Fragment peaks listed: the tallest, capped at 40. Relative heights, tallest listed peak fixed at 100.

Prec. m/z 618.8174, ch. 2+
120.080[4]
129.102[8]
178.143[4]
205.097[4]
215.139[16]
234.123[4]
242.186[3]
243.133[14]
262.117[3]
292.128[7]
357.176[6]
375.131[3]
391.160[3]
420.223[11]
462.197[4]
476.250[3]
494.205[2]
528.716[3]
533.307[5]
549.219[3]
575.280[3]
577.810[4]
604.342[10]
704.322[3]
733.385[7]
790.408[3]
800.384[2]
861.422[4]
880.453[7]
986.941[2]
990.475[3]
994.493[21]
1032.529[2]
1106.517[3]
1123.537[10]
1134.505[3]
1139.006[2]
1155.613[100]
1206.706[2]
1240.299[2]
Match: IENFEALKSW
Posterior probability: 0.99
Mods: none
Molecular formula: C58H85N13O17
Error: +1.3 ppm
Share of listed intensity explained: 49%
Bonds covered: 9 of 9
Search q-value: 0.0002
Stretches of unproven order: none
Ions assigned: immonium F at 120.080; y1 at 205.097; a2 at 215.139; int. NF-CO at 234.123; int. LK at 242.186; b2 at 243.133; int. NF at 262.117; y2 at 292.128; b3 at 357.176; int. ENF at 391.160; y3 at 420.223; int. NFEA at 462.197; y4 at 533.307; y5 at 604.342; b6 at 704.322; y6 at 733.385; b7-NH3 at 800.384; y7 at 880.453; y8 at 994.493; b9 at 1032.529; y9-NH3 at 1106.517; y9 at 1123.537

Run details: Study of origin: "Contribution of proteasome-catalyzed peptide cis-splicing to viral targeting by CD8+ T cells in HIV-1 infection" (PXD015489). The sample analysed here came from Homo sapiens. Recorded for this sample: strain: C8166; material: T cell line cells; treatment: HIV-1 IIIB infection; extract: HLA class I-bound peptides (W6/32 immunoprecipitation). Was there a digestion step? No, the peptides were measured without protease treatment. Which instrument? Orbitrap Fusion Lumos.